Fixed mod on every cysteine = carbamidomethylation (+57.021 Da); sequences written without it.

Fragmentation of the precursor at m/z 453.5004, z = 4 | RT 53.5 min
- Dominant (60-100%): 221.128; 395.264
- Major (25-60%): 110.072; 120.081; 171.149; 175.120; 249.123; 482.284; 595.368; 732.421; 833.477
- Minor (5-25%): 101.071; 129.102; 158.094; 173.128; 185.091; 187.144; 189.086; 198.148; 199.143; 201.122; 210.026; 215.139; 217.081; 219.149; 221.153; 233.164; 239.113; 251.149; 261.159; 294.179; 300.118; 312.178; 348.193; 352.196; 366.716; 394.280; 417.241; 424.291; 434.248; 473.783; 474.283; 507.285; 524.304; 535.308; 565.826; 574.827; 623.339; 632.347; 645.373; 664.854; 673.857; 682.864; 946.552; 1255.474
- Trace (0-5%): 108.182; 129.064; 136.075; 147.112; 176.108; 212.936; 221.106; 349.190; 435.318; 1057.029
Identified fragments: {"221.128": "a2", "249.123": "b2", "120.081": "imm. F", "482.284": "y4", "595.368": "y5", "171.149": "int VV-CO", "732.421": "y6", "833.477": "y7", "175.120": "y1", "110.072": "imm. H", "417.241": "y7^2", "348.193": "b3", "366.716": "y6^2", "574.827": "y10^2", "682.864": "y12^2", "474.283": "y8^2 isotope", "251.149": "int HL", "187.144": "int TL-CO", "473.783": "y8^2", "524.304": "y9^2", "673.857": "y12-H2O^2", "173.128": "int VT-CO", "199.143": "int VV", "623.339": "y11-H2O^2", "312.178": "y2", "352.196": "int LTH", "158.094": "y1-NH3", "217.081": "int TD", "946.552": "y8", "239.113": "int TH", "215.139": "int TL", "565.826": "y10-H2O^2", "201.122": "int VT", "189.086": "int TD-CO", "632.347": "y11^2"}
First choice: TFVVTDTTLTHLAVHR
Assignment confidence: 0.99
Mods: none
Elemental formula: C81H131N23O24
Precursor mass error: -0.7 ppm
Matched intensity: 70%
Bond coverage: 13 of 15
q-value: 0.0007
Residues whose order the peaks leave open: T1-F2, A13-V14

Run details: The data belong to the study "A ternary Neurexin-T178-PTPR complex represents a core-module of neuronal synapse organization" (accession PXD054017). The study's record names Mus musculus and Rattus norvegicus. The sample: genotype: T178B knockdown (shRNA); treatment: affinity purification with anti-PTPRS; method: Q Exactive HF-X, HCD top25. The protease here was trypsin.